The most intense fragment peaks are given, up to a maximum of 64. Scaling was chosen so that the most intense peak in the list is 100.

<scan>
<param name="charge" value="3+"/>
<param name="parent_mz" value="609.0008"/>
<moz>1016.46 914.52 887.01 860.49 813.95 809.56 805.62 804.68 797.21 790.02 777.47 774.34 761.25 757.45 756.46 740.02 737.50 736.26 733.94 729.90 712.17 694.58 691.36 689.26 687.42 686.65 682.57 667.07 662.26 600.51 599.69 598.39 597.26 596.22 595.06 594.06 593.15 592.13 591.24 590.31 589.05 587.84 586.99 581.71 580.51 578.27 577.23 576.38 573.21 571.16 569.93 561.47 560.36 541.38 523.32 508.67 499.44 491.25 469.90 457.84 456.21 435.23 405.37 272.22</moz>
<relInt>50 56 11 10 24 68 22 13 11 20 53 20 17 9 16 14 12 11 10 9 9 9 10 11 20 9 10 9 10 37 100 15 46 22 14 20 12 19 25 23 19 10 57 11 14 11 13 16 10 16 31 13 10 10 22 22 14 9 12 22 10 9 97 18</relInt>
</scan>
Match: VVYEPVSIEPNVNIPR (confident, 99%)
Chemical formula: C83H133N21O25 | Matched intensity: 32% | Bond coverage: 8 of 15 | Neutral mass: 1823.981 Da
Annotated peaks: 272.22: y(2), 405.37: y(7)^2, 469.90: y(8)^2, 491.25: b(4), 499.44: y(4), 569.93: y(10)^2, 687.42: b(6), 756.46: b(7)-H2O, 757.45: b(7)-H2O 13C, 774.34: b(7), 777.47: b(14)^2, 809.56: y(7), 813.95: y(14)^2, 1016.46: b(9)

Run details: Organisms in this study: Bathymodiolus thermophilus and Bathymodiolus azoricus. The sample: material: gill tissue. Peptides were produced with trypsin as the protease. Expect fragment mass errors of up to 0.5 m/z.